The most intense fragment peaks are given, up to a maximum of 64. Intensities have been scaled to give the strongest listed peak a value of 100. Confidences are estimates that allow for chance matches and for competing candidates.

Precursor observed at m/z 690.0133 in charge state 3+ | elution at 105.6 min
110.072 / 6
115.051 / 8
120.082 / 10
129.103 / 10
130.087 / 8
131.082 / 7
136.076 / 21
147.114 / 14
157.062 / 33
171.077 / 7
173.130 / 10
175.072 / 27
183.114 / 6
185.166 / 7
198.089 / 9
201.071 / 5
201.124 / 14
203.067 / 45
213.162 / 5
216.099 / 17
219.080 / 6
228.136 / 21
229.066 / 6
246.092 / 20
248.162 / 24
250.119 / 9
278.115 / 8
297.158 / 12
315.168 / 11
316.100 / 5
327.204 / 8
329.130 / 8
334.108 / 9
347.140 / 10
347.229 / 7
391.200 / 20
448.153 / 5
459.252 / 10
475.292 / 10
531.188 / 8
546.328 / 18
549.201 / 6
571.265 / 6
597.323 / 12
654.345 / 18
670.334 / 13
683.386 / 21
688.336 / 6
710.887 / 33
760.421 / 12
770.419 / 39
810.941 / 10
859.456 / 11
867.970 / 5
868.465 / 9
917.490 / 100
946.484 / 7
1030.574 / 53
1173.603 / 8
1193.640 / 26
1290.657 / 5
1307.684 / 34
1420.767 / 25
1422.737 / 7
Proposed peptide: SDMNTVLNYIFSHAQVTK
Certainty: secure, 99%
Mods: none | Precursor mass error: +4.1 ppm | Explained intensity: 88% | Cleavages seen: 16 of 17 | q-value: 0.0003 | Organism: Homo sapiens | Measured neutral mass: 2067.018 Da | Order not shown by the fragments: S1-D2
Fragment assignments: H immonium (110.072), F immonium (120.082), y1-18 (129.103), y1-17 (130.087), Y immonium (136.076), y1 (147.114), internal-TV-28 (173.130), a2 (175.072), internal-TV-18 (183.114), internal-VL-28 (185.166), internal-NT-18 (198.089), internal-TV (201.124), b2 (203.067), internal-VL (213.162), internal-NT (216.099), internal-LN (228.136), internal-MN (246.092), y2 (248.162), internal-NY-28 (250.119), internal-NY (278.115), internal-NTV-18 (297.158), internal-NTV (315.168), b3-18 (316.100), internal-VLN (327.204), internal-MNT-18 (329.130), b3 (334.108), internal-MNT (347.140), y3 (347.229), internal-LNY (391.200), b4 (448.153), y8^2 (459.252), y4 (475.292), b5-18 (531.188), y5 (546.328), b5 (549.201), y10^2 (597.323), y11^2 (654.345), y6 (683.386), y12^2 (710.887), y13^2 (760.421), y7 (770.419), y14^2 (810.941), y15-17^2 (859.456), y15^2 (867.970), y15^2 M+1 (868.465), y8 (917.490), y9 (1030.574), y10 (1193.640), y11-17 (1290.657), y11 (1307.684), y12 (1420.767)

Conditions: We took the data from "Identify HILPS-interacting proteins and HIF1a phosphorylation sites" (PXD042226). Sample origin: Homo sapiens. Conditions of this sample: material: RNA pull-down eluate; treatment: bait: biotinylated antisense HILPS RNA (control). Cleaved with trypsin. The instrument in this experiment was Q Exactive; ions were fragmented by HCD.